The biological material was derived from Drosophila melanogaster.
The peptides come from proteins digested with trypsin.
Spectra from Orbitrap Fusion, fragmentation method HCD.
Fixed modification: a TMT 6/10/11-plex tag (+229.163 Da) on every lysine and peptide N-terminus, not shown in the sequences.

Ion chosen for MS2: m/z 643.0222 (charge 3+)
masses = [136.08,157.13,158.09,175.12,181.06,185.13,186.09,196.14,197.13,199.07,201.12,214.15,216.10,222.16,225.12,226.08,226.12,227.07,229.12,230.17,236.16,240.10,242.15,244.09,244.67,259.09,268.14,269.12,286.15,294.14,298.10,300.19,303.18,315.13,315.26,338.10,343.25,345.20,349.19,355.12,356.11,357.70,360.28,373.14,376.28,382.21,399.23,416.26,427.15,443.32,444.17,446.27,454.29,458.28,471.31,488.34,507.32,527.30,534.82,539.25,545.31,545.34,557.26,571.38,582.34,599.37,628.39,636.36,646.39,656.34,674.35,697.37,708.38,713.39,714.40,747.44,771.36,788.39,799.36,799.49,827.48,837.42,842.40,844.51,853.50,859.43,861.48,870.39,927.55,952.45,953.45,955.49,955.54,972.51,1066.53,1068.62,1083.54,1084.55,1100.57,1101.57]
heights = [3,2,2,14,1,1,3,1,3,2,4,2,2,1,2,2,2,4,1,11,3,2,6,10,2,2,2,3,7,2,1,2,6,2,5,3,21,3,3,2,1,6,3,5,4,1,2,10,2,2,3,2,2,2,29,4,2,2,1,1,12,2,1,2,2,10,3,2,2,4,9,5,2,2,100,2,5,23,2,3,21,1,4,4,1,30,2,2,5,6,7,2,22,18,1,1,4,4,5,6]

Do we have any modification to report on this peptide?
No.

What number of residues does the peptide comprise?
14 residues in total.

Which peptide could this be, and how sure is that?
LQQDLQLANEEIQR
Confidence in the match: almost certain, 99%
Competing matches: none

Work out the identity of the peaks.
175.12 y1; 303.18 y2; 416.26 y3; 545.31 y4; 674.35 y5; 788.39 y6; 859.43 y7; 972.51 y8; 1100.57 y9; 343.25 b1; 471.31 b2; 599.37 b3; 714.40 b4; 827.48 b5; 955.54 b6; 1068.62 b7; 158.09 y1-NH3; 286.15 y2-NH3; 399.23 y3-NH3; 527.30 y4-H2O; 656.34 y5-H2O; 771.36 y6-NH3; 842.40 y7-NH3; 955.49 y8-NH3; 1083.54 y9-NH3; 454.29 b2-NH3; 582.34 b3-NH3; 697.37 b4-NH3; 315.26 a1; 443.32 a2; 571.38 a3; 799.49 a5; 927.55 a6; 157.13 LA-CO internal; 185.13 LA internal; 186.09 AN internal; 201.12 DL-CO internal; 214.15 LQ-CO internal; 216.10 QD-CO internal; 229.12 DL internal; 242.15 LQ internal; 244.09 QD internal; 259.09 EE internal; 315.13 ANE internal; 355.12 NEE-H2O internal; 373.14 NEE internal; 444.17 ANEE internal; 230.17 cleaved tag; 1084.55 y9-NH3 M+1; 1101.57 y9 M+1

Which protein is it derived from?
c-Myc-binding protein homolog (CG17202, Q9VG76), residues 62 to 75.